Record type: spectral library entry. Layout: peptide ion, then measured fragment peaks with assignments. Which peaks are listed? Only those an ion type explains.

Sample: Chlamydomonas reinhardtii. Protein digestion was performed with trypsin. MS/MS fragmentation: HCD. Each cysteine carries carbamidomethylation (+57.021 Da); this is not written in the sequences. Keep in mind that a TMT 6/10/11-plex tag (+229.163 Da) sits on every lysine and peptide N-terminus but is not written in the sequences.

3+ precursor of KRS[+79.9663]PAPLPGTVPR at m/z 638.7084
peak 112.086 / 9.3 = imm R-NH3
peak 158.091 / 11.4 = y1-NH3
peak 175.118 / 47.5 = y1
peak 230.169 / 95.2 = tag ion
peak 255.144 / 33.9 = y2-NH3
peak 272.170 / 38.7 = y2
peak 355.195 / 8.2 = int PGTV
peak 372.266 / 11.7 = b2^2
peak 406.777 / 100.0 = b3-H3PO4^2
peak 606.047 / 38.3 = precursor-H3PO4^3
peak 626.360 / 27.5 = y6
peak 836.497 / 69.3 = y8
peak 1004.582 / 85.5 = y10
Confidence: 0.99